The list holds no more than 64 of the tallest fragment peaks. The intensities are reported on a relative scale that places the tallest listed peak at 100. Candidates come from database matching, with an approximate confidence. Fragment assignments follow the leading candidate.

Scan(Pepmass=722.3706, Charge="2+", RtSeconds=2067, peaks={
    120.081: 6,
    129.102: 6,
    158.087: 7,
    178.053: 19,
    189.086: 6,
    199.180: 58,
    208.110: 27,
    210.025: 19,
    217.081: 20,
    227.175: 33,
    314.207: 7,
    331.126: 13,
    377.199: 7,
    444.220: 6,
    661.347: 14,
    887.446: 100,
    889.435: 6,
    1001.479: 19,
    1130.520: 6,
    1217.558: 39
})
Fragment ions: [(377.199, "y3 +TEK"), (661.347, "y6 +GNL"), (887.446, "y8 +PE"), (444.220, "y8²⁺"), (1001.479, "y9 +N"), (1130.520, "y10 +E"), (1217.558, "y11 +S"), (227.175, "b2 +LL"), (314.207, "b3 +S"), (129.102, "y1-H2O"), (199.180, "a2"), (189.086, "int. SE-CO"), (217.081, "int. SE")]
Proposed peptide: LLSENPEGNLTEK - high, 99%
Chemical formula: C61H102N16O24 | Precursor error: +0.9 ppm | Explained intensity: 77% | Backbone bonds with an ion: 6 of 12 | Protein's organism: Amycolatopsis mediterranei

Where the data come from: Sample organism: Amycolatopsis mediterranei S699. The sample: material: cells. Proteolytic enzyme: trypsin. Instrument: Q Exactive.